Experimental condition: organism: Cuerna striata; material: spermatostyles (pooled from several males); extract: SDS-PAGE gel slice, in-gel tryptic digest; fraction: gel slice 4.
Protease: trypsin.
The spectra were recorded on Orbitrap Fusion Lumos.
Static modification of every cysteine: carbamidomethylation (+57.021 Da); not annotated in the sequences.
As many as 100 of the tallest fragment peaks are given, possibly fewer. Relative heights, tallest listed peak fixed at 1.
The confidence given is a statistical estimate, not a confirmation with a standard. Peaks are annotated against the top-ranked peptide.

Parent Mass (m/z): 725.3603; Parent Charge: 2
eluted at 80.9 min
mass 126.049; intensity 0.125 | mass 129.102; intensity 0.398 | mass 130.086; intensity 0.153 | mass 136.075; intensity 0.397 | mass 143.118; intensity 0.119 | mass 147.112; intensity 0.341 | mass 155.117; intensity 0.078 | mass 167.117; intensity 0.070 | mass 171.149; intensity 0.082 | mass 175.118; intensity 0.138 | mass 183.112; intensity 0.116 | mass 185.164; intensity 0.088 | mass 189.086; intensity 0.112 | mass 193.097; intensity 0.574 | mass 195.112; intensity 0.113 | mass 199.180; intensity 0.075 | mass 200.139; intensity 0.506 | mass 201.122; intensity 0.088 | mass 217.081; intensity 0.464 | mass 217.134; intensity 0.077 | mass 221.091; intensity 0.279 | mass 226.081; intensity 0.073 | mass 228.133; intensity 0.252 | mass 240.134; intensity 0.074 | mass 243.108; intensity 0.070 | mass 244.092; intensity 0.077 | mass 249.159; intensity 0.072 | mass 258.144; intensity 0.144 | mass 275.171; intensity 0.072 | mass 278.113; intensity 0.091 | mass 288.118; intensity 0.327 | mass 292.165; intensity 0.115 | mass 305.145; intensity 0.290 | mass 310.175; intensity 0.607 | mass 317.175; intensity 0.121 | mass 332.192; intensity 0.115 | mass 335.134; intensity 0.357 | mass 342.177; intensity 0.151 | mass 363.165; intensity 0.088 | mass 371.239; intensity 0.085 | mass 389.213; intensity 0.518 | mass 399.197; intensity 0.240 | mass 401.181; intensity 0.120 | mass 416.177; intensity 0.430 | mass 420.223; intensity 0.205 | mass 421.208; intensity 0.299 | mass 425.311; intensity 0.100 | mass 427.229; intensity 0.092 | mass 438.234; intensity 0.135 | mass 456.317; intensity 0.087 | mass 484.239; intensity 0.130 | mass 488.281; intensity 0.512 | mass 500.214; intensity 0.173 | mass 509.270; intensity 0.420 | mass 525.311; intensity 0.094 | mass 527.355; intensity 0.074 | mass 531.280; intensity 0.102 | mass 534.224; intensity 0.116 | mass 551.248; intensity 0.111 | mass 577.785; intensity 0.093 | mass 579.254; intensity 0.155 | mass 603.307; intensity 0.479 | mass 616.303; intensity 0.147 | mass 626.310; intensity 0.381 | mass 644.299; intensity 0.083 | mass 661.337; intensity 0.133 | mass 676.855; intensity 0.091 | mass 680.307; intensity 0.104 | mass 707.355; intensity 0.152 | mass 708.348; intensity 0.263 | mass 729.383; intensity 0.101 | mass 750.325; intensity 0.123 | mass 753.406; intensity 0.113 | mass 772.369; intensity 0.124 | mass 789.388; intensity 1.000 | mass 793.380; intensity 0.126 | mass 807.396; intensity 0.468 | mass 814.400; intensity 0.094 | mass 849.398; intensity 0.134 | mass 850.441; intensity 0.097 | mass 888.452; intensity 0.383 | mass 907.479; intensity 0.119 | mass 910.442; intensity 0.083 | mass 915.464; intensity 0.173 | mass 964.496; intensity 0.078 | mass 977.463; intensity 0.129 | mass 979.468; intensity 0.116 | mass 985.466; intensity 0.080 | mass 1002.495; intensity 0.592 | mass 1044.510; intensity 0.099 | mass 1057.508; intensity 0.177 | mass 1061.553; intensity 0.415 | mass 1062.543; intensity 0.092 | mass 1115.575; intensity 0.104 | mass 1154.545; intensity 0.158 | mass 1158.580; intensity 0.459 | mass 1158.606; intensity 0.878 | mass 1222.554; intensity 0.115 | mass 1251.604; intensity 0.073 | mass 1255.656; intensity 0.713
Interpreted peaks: y1 +K (147.11); y2 +Q (275.17); y3 +G (332.19); y4 +G (389.21); y5 +V (488.28); y6 +D (603.31); y7 +W (789.39); y8 +V (888.45); y9 +N (1002.50); y10 +L (1115.58); b2 +GY (221.09); b3 +N (335.13); y1-H2O (129.10); y1-NH3 (130.09); y2-NH3 (258.14); y9-NH3 (985.47); b6-NH3 (644.30); a2 (193.10); int GGQ (243.11); int NLN (342.18); int VWD (401.18); immonium Y (136.08)
Ranked matches:
1. GYNLNVWDVGGQK 99%
Mass error: +0.8 ppm
Backbone bonds with an ion: 11 of 12
Stretches of unproven order: G1-Y2